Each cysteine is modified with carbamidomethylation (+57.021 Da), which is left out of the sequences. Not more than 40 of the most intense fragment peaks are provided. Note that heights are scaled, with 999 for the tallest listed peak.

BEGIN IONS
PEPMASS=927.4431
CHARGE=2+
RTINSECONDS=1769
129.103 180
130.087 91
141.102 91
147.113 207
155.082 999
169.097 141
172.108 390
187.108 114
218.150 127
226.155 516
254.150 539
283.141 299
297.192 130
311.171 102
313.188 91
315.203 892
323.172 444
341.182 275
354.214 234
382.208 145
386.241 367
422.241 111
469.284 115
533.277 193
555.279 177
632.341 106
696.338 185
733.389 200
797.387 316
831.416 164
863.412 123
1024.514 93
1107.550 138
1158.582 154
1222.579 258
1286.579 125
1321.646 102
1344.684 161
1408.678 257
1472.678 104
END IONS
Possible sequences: {"GAPGVSVDM[Oxidation]NITYM[Oxidation]APAK": "confident"}
PTMs: oxidation on M9 and oxidation on M14
Chemical formula: C79H128N20O27S2
Theoretical neutral mass: 1852.8699 Da
Explained intensity: 64%
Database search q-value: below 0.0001
Protein: Thioesterase domain-containing protein (ACOT13, A0ABI7ZDU6)
Residues: 78-95
Taxon: Felis catus
Precursor neutral mass: 1852.872 Da
Peak annotations:
129.10: y1-H2O+
130.09: y1-NH3+
147.11: y1+
218.15: y2+
254.15: internal-PGV
283.14: b4+
297.19: y3-H2O+
315.20: y3+
341.18: internal-PGVS
354.21: a5+
382.21: b5+
386.24: y4+
533.28: y5+
555.28: internal-PGVSVD
632.34: y6-CH4SO+
696.34: y6+
733.39: y7-CH4SO+
797.39: y7+
831.42: y16-CH4SO++
863.41: y16++
1024.51: y9+
1107.55: y10-CH4SO+
1222.58: y11-CH4SO+
1286.58: y11+
1321.65: y12-CH4SO+
1408.68: y13-CH4SO+
1472.68: y13+

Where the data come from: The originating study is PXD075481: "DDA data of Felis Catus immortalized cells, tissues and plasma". The sample derives from Felis catus. Sample details: material: brain tissue; health: healthy. Proteins were proteolysed with trypsin. The spectra come from Q Exactive HF, and fragmentation was by HCD.